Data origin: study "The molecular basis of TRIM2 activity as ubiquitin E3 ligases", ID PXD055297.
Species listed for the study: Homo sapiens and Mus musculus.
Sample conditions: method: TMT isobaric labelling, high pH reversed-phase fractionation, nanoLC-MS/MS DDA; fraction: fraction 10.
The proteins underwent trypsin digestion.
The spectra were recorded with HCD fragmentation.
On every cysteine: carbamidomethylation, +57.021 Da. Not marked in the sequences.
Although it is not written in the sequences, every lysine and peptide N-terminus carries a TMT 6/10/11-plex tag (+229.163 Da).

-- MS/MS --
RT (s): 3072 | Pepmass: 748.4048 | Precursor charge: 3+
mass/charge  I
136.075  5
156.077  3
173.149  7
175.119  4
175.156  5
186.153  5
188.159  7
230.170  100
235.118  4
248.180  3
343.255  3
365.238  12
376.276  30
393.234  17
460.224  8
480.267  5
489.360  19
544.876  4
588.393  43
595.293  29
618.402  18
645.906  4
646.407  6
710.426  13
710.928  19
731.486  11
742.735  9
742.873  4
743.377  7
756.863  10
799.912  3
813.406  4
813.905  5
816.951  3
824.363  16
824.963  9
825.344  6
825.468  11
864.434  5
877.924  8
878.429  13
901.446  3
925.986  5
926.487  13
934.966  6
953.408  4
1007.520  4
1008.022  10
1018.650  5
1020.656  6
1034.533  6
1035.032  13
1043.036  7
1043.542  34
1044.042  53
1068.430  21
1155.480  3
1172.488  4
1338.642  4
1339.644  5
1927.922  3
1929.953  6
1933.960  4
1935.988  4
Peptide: YSDNDEDSKIELK - 0.99
Chemical formula: C89[13C]12H162N19[15N]3O34
Monoisotopic mass: 2242.1937 Da
Precursor error: -0.5 ppm
Bond coverage: 11 of 12
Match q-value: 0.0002
Marked peaks: 136.075 (immonium Y) | 230.170 (whole tag) | 365.238 (a1+) | 376.276 (y1+) | 393.234 (b1+) | 480.267 (b2+) | 489.360 (y2+) | 544.876 (y5++) | 588.393 (y6++) | 595.293 (b3+) | 618.402 (y3+) | 645.906 (y7++) | 646.407 (y7++ 13C) | 710.426 (y8++) | 710.928 (y8++ 13C) | 731.486 (y4+) | 742.735 (parent-NH3+++) | 756.863 (b9++) | 813.406 (b10++) | 813.905 (b10++ 13C) | 824.363 (b5+) | 824.963 (y10++) | 825.468 (y10++ 13C) | 877.924 (b11++) | 878.429 (b11++ 13C) | 925.986 (y12++) | 953.408 (b6+) | 1068.430 (b7+)